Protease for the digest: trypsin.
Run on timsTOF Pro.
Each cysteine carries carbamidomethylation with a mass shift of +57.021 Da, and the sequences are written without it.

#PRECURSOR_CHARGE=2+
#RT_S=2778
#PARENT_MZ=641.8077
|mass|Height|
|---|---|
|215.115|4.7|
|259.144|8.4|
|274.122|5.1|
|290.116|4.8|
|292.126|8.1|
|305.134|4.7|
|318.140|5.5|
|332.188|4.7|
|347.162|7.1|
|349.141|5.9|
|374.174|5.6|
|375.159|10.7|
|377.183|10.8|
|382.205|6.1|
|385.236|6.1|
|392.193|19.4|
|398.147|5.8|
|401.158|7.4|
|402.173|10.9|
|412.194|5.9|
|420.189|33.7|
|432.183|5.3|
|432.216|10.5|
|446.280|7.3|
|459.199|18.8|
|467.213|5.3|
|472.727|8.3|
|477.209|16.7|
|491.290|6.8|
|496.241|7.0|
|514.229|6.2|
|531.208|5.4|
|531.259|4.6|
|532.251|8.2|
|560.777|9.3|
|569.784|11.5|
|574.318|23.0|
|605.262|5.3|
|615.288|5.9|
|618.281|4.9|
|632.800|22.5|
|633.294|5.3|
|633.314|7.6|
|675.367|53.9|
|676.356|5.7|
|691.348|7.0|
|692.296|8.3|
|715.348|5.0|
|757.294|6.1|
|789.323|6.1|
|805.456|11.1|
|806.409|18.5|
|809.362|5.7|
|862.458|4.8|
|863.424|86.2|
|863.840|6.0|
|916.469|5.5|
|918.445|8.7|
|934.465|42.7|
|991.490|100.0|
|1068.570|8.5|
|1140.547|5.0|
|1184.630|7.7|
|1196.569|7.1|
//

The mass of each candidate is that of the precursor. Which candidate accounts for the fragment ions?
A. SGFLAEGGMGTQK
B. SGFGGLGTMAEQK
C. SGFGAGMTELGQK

C

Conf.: 0.99
Peaks accounted for: {"274.122": "b3-H2O", "290.116": "internal GMT", "292.126": "b3", "332.188": "y3", "392.193": "a5", "402.173": "b5-H2O", "420.189": "b5", "432.216": "y8++", "459.199": "b6-H2O", "477.209": "b6", "496.241": "y10++", "560.777": "y11-H2O++", "569.784": "y11++", "574.318": "y5", "632.800": "precursor-H2O++", "633.294": "precursor-NH3++", "675.367": "y6", "806.409": "y7", "863.424": "y8", "916.469": "y9-H2O", "934.465": "y9", "991.490": "y10"}